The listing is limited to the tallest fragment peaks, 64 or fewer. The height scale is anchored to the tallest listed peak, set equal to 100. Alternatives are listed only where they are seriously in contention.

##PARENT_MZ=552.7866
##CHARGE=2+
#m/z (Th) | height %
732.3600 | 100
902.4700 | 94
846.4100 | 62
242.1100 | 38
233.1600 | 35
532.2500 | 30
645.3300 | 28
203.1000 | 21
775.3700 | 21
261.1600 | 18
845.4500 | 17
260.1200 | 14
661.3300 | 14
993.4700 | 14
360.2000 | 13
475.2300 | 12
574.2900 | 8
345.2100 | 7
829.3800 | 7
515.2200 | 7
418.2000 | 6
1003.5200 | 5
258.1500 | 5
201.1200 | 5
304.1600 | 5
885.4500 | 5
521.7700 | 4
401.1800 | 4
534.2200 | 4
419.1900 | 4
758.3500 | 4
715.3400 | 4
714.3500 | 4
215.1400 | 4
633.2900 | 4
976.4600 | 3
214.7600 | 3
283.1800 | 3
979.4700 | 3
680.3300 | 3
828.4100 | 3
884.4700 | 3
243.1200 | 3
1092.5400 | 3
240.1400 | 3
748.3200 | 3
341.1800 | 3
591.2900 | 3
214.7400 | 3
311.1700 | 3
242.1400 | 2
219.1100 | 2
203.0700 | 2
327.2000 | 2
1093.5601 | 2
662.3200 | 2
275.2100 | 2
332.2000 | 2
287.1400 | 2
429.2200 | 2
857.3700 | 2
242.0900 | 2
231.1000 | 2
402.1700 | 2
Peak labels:
304.1600 y2
418.2000 y3
532.2500 y4
645.3300 y5
732.3600 y6
845.4500 y7
902.4700 y8
1003.5200 y9
203.1000 b2
260.1200 b3
287.1400 y2-NH3
401.1800 y3-NH3
515.2200 y4-NH3
714.3500 y6-H2O
715.3400 y6-NH3
828.4100 y7-NH3
884.4700 y8-H2O
885.4500 y8-NH3
242.1100 b3-H2O
Candidate peptides:
  TTGLSLNNER, firm, 99%
Mods: none; Chemical formula: C44H77N15O18; Monoisotopic mass: 1103.5571 Da; Precursor error: +1.4 ppm; Explained intensity: 56%; Bond coverage: 8 of 9; Protein match: Microsomal triglyceride transfer protein large subunit (Mttp, D4A1W8); Position in protein: 23-32; Observed mass: 1103.559 Da

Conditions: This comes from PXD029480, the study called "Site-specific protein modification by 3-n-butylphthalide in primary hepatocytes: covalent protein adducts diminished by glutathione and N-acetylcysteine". Sample from Rattus norvegicus. The study compares the hepatotoxicity of 3-n-butylphthalide and its major metabolites in primary human and rat hepatocytes, and maps covalent protein adducts formed by the reactive metabolite 3-OH-NBP. It also tests whether glutathione or N-acetylcysteine reduces these adducts. The single deposited run appears to be a control sample from rat hepatocytes. Primary rat hepatocyte proteins digested and analysed by LC-MS/MS on a Q Exactive HF-X to identify 3-OH-NBP-modified Cys, Lys and Ser sites. Proteins were cut into peptides with trypsin. Instrument = Q Exactive HF-X.